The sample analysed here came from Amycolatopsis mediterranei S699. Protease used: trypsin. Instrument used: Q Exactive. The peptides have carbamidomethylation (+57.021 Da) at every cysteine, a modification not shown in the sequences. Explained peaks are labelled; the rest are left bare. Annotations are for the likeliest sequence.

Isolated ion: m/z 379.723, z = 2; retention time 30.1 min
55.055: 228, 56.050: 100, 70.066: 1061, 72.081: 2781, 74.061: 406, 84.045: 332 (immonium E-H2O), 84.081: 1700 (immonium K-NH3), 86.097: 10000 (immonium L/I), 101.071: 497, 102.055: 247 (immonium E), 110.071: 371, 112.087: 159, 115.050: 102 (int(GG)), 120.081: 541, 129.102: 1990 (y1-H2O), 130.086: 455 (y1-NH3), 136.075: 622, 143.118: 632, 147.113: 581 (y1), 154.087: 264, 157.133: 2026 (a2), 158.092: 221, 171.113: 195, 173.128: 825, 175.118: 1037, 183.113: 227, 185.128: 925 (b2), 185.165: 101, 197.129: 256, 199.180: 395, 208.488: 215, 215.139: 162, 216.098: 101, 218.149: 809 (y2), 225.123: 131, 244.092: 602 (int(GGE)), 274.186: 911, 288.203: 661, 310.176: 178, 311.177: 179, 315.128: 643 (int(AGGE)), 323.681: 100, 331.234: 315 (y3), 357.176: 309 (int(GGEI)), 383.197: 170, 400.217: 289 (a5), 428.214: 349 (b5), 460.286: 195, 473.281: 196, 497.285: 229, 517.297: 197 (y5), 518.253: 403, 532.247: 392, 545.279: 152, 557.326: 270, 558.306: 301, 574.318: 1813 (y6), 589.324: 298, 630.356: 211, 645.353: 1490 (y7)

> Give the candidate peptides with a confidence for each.
LAGGEIAK
Assignment confidence: almost certain